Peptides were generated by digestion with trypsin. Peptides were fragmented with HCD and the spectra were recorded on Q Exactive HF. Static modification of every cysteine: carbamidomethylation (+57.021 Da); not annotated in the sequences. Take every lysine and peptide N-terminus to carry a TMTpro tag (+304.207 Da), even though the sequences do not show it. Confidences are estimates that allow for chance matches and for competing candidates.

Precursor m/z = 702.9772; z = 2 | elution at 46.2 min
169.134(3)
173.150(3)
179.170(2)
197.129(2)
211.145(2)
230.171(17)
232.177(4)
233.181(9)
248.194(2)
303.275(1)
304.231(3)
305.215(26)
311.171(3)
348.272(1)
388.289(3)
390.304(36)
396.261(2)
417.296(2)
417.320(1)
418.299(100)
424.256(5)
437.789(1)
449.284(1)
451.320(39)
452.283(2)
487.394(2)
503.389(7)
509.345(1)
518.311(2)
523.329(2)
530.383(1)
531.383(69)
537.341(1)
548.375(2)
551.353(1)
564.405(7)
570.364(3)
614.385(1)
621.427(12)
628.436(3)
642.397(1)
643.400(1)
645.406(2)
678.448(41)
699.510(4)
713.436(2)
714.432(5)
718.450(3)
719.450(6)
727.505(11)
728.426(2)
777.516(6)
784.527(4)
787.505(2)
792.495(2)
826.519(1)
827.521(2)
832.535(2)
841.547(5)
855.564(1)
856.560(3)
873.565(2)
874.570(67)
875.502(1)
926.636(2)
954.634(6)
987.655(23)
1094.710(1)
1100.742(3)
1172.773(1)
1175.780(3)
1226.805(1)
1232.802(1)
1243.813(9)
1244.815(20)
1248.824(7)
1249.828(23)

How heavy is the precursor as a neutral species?
Subtract 1.00728 from the m/z and multiply the result by 2: 1403.940 Da.

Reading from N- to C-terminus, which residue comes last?
Lysine (K)

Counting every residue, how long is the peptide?
Residues: 8.

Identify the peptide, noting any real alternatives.
ILPVGGIK - 0.99

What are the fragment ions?
451.320 [y1], 564.405 [y2], 621.427 [y3], 678.448 [y4], 777.516 [y5], 874.570 [y6], 437.789 [y6++], 987.655 [y7], 418.299 [b1], 531.383 [b2], 628.436 [b3], 727.505 [b4], 784.527 [b5], 841.547 [b6], 954.634 [b7], 390.304 [a1], 503.389 [a2], 699.510 [a4], 926.636 [a7], 169.134 [int PV-CO], 197.129 [int PV], 211.145 [int LP], 311.171 [int PVGG], 424.256 [int PVGGI], 305.215 [cleaved tag]

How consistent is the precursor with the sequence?
The calculated m/z is 702.9753, so the error is +2.7 ppm.

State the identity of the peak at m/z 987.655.
m/z: 987.655 | Ion: y7 | Description: the last 7 residues (LPVGGIK), charge 1+